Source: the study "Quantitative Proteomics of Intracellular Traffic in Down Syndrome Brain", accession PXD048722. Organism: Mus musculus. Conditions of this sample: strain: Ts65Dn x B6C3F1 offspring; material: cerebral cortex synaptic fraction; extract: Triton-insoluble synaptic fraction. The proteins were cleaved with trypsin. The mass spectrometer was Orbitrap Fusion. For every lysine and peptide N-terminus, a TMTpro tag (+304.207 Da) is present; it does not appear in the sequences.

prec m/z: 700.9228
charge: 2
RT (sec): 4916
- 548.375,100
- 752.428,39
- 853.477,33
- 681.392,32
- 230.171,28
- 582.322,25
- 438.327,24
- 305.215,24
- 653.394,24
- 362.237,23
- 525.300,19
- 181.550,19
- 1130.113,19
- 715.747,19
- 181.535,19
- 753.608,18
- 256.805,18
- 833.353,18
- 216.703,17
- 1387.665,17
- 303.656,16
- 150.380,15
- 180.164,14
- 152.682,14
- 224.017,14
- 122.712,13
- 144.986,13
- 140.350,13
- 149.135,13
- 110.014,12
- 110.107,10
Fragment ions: 548.375 y2 +PK, 362.237 b1 +G, 525.300 b2 +Y, 582.322 b3 +G, 681.392 b4 +V, 752.428 b5 +A, 853.477 b6 +T, 653.394 a4, 305.215 whole tag
First choice: GYGVATPK
Reliability: 0.99
Modifications: only the fixed ones
Elemental formula: C52[13C]14H107N11[15N]4O17
Precursor error: -0.7 ppm
Bond coverage: 6 of 7
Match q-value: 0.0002
Neutral mass: 1399.831 Da